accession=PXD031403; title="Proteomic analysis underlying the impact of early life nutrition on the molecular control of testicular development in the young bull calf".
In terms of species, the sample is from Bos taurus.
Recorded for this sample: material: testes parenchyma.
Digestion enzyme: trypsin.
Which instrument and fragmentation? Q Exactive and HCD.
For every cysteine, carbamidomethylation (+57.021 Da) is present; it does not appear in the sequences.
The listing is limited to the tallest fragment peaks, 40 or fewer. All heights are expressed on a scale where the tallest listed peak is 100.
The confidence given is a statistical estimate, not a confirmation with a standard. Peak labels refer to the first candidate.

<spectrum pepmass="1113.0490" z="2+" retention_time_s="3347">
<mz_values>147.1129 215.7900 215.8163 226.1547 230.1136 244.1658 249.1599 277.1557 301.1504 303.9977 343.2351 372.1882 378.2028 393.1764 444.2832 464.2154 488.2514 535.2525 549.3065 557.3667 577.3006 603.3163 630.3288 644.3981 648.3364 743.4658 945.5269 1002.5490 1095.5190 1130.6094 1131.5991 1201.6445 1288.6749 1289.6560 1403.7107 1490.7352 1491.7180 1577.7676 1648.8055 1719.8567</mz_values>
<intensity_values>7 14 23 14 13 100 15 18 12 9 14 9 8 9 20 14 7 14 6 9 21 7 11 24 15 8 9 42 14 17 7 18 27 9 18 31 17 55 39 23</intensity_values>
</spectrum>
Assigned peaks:
147.1129 y1 +K
244.1658 y2 +P
343.2351 y3 +V
444.2832 y4 +T
557.3667 y5 +L
644.3981 y6 +S
743.4658 y7 +V
945.5269 y9 +SD
1002.5490 y10 +G
1130.6094 y11 +Q
1201.6445 y12 +A
1288.6749 y13 +S
1403.7107 y14 +D
1490.7352 y15 +S
1577.7676 y16 +S
1648.8055 y17 +A
1719.8567 y18 +A
277.1557 b2 +IY
378.2028 b3 +T
577.3006 b5 +QA
648.3364 b6 +A
226.1547 y2-H2O
488.2514 b4-H2O
630.3288 b6-H2O
249.1599 a2
549.3065 a5
230.1136 int(TQ)
301.1504 int(TQA)
372.1882 int(TQAA)
393.1764 int(YTQ)
464.2154 int(YTQA)
Peptide call: IYTQAASSDSAQGSDVSLTVPK
Probability correct: 0.99
Other candidates: n/a
Elemental formula: C94H153N25O37
Theoretical neutral mass: 2224.0859 Da
Error: -1.1 ppm
Matched intensity: 85%
Bonds covered: 19 of 21
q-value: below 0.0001
Order not fixed by the main ion series: I1-Y2, S14-D15